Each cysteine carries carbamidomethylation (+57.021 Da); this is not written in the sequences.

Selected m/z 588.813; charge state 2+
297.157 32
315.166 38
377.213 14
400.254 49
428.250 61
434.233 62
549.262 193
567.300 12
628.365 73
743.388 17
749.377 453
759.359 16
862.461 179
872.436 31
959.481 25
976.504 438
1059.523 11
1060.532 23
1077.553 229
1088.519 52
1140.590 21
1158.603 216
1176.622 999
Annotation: 377.21 y3, 434.23 y4, 549.26 y5, 749.38 y6, 862.46 y7, 976.50 y8, 1077.55 y9, 315.17 b3, 428.25 b4, 628.37 b5, 743.39 b6, 959.48 y8-NH3, 1060.53 y9-NH3, 297.16 b3-H2O, 400.25 a4, 1176.62 p
Ranking:
1. VTNIK(lac)DGTTR: 90%
Modifications: lactylation on K5
Molecular formula: C48H85N15O19
Monoisotopic mass: 1175.6146 Da
Matched intensity: 89%
Taxon: Mus musculus
Stretches of unproven order: T8-R10

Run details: The sample was obtained from Mus musculus. Conditions of this sample: material: kidney. The peptides result from digestion with trypsin. Measured on timsTOF Pro. Fragment peaks have been charge-reduced to 1+ wherever their charge could be determined.